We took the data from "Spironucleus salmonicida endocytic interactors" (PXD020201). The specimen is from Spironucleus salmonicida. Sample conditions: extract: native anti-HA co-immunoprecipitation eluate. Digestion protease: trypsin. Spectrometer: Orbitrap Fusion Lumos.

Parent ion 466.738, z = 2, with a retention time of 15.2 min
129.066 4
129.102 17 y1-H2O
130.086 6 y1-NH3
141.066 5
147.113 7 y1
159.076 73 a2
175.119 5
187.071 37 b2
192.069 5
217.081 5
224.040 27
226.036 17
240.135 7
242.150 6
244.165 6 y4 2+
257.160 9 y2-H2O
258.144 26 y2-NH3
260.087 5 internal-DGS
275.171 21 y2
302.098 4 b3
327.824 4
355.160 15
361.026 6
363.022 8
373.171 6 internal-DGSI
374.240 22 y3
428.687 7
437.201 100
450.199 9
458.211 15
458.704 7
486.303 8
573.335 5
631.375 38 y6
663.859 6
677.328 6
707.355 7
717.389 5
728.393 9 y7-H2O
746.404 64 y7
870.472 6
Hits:
- DADGSIVQK (99%)
Modified residues: none
Formula: C38H65N11O16
Monoisotopic mass: 931.4611 Da
Cleavages seen: 6 of 8
Protein: DNA-directed RNA polymerase subunit (SS50377_13671, V6LNV7)
Location: 997-1005
Taxon: Spironucleus salmonicida
Precursor neutral mass: 931.461 Da